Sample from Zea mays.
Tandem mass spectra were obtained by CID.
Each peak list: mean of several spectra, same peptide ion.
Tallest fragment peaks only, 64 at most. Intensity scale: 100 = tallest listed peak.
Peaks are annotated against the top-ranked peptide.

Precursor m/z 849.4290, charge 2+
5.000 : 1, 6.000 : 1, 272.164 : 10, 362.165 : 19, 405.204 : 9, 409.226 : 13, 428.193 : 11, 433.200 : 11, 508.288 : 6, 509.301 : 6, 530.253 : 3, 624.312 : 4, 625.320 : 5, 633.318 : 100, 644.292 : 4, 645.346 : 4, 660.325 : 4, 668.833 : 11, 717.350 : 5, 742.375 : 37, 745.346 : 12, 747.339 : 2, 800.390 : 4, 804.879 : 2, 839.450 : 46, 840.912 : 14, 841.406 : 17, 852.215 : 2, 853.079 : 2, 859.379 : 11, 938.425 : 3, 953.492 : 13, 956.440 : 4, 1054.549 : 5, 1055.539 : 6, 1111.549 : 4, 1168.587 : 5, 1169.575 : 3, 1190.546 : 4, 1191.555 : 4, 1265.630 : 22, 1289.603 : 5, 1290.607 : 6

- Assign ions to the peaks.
  y2	272.164
b3	362.165
a4	405.204
y3	409.226
b4	433.200
y4	508.288
b5	530.253
y12-H2O(2+)	624.312
y12(2+)	633.318
b7	644.292
y5	645.346
y13-NH3(2+)	660.325
y13(2+)	668.833
a8	717.350
y14(2+)	742.375
b8	745.346
y7	839.450
parent-NH3(2+)	840.912
parent-NH3(2+) M+1	841.406
b9	859.379
b10-H2O	938.425
y8	953.492
b10	956.440
y9	1054.549
y9 M+1	1055.539
y10	1111.549
y11	1168.587
y11 M+1	1169.575
b12	1190.546
b12 M+1	1191.555
y12	1265.630
b13	1289.603
b13 M+1	1290.607

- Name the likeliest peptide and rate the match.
  VDFAPGGTNPPHVHPR (secure, 99%)

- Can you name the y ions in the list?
  y2, y3, y4, y5, y7, y8, y9, y10, y11, y12, y13 and y14.

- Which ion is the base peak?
  That peak, m/z 633.318, is y12(2+): the last 12 residues (PGGTNPPHVHPR), charge 2+.

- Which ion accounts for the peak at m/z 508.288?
  The ion at m/z 508.288 is y4, corresponding to the last 4 residues (VHPR), charge 1+.

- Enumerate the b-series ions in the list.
  b3, b4, b5, b7, b8, b9, b10, b12 and b13.